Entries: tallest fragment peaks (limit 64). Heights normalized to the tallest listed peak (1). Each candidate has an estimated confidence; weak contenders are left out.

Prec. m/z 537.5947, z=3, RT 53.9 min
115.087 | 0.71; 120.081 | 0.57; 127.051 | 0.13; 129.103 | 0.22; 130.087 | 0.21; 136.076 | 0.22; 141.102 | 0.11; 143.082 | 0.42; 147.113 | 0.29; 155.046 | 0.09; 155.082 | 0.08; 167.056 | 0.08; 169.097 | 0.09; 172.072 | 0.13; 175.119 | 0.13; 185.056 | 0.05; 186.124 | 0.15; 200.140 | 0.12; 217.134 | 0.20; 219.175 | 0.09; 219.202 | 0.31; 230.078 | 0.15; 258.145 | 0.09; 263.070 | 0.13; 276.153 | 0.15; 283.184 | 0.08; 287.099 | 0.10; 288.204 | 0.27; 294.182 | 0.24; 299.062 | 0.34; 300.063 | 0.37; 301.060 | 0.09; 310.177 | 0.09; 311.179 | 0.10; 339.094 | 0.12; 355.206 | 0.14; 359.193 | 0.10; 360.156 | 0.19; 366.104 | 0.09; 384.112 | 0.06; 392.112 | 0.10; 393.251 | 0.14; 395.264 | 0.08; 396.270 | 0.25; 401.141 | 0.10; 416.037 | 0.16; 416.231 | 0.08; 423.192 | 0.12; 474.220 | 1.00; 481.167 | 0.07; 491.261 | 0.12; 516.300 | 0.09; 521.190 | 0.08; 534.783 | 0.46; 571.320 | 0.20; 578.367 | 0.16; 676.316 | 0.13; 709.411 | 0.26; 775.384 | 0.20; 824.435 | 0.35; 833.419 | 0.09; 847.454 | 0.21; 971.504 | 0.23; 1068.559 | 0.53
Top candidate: AAGNDNPFDMK(cam)VFK
Posterior probability: 0.90
Monoisotopic mass: 1609.7559 Da; Precursor mass error: +4.0 ppm; Intensity explained: 46%; Cleavages seen: 9 of 13; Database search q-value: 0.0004; Protein's organism: Drosophila melanogaster; Precursor neutral mass: 1609.762 Da
Explained peaks: a2 at 115.087, F immonium at 120.081, y1-18 at 129.103, y1-17 at 130.087, b2 at 143.082, y1 at 147.113, int. GND at 287.099, y2 at 294.182, y5^2+ at 355.206, int. PFD at 360.156, y3 at 393.251, int. GNDN at 401.141, int. MK(cam)V at 416.231, y8^2+ at 534.783, y4 at 578.367, int. PFDMK(cam) at 676.316, y5 at 709.411, int. PFDMK(cam)V at 775.384, y6 at 824.435, y7 at 971.504, y8 at 1068.559

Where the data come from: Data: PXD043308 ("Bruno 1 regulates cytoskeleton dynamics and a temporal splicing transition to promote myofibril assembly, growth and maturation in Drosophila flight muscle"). The sample material stems from Drosophila melanogaster. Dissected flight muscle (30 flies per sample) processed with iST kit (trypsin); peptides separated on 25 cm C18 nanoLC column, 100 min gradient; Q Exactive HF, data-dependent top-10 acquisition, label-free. The sample: material: flight muscle. Digestion enzyme: trypsin. Acquisition details: instrument Q Exactive HF, fragmentation HCD.